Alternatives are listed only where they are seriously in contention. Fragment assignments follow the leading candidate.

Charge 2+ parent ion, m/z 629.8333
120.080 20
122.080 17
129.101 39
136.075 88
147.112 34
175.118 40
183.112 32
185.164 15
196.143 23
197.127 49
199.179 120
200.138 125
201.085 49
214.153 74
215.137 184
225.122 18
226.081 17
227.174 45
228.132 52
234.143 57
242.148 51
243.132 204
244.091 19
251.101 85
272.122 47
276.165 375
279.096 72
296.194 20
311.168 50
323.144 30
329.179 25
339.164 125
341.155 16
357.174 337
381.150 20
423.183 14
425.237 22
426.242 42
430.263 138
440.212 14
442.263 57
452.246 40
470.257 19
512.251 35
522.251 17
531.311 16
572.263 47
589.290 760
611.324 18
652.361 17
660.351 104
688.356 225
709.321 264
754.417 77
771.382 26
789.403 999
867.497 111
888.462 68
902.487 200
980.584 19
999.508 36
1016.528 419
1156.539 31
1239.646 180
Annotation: 175.118 y_1 +R, 276.165 y_2 +T, 589.290 y_5 +PTD, 688.356 y_6 +V, 789.403 y_7 +T, 902.487 y_8 +I, 1016.528 y_9 +N, 243.132 b_2 +LE, 357.174 b_3 +N, 470.257 b_4 +I, 572.263 y_5-NH3, 999.508 y_9-NH3, 225.122 b_2-H2O, 339.164 b_3-H2O, 452.246 b_4-H2O, 652.361 b_6-H2O, 215.137 a_2, 329.179 a_3, 442.263 a_4, 197.127 VP internal, 200.138 NI-CO internal, 226.081 EN-H2O internal, 228.132 NI internal, 244.091 EN internal
Peptide call: LENITVPTDTR
Conf.: 99%
PTMs: none | Chemical formula: C53H91N15O20 | Share of listed intensity explained: 67% | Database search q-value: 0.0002 | Order not shown by the fragments: L1-E2, P7-D9

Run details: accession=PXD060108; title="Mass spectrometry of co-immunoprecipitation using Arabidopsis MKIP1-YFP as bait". Species sampled: Arabidopsis thaliana. Cleaved with trypsin. MS used: Q Exactive. These are deconvoluted peaks, so an ion of higher charge, the precursor included, can appear at its 1+ m/z.